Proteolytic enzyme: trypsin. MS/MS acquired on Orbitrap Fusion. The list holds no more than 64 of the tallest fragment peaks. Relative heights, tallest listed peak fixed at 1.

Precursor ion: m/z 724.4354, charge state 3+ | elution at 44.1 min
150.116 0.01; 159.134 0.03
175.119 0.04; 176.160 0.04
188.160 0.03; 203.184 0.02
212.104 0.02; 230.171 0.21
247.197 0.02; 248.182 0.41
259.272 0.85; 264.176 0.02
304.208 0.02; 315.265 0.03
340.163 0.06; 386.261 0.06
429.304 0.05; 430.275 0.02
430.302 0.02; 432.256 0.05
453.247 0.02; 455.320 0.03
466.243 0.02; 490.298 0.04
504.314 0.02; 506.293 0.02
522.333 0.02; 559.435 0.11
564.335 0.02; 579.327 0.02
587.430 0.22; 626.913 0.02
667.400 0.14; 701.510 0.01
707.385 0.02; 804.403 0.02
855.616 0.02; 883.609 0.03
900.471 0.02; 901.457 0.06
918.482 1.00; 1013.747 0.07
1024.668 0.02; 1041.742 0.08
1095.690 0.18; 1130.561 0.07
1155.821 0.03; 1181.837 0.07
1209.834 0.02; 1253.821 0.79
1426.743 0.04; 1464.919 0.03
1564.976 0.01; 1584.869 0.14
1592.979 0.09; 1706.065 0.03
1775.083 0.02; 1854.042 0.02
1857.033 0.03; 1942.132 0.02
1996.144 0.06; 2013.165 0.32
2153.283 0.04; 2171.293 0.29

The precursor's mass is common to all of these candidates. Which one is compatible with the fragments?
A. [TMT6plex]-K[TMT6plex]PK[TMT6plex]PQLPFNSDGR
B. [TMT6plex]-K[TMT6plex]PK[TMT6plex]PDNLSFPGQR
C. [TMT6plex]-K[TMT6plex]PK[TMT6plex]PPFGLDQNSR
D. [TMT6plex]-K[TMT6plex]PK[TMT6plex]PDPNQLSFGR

Option D, [TMT6plex]-K[TMT6plex]PK[TMT6plex]PDPNQLSFGR. Ion matches (b and y): 5 for A, 7 for B, 5 for C and 13 for D.

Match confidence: almost certain
Identified fragments: [(175.12, "y1+"), (466.24, "y4+"), (579.33, "y5+"), (707.39, "y6+"), (918.48, "y8+"), (1130.56, "y10+"), (1584.87, "y12+"), (587.43, "b1+"), (1041.74, "b3+"), (1253.82, "b5+"), (1464.92, "b7+"), (1592.98, "b8+"), (1706.07, "b9+"), (804.40, "y7-NH3+"), (900.47, "y8-H2O+"), (901.46, "y8-NH3+"), (1775.08, "b10-H2O+"), (559.44, "a1+"), (1013.75, "a3+"), (1564.98, "a8+"), (2171.29, "parent+"), (212.10, "internal PN"), (340.16, "internal PNQ"), (453.25, "internal PNQL"), (455.32, "internal PK[TMT6plex]"), (667.40, "internal PK[TMT6plex]PD"), (230.17, "intact tag")]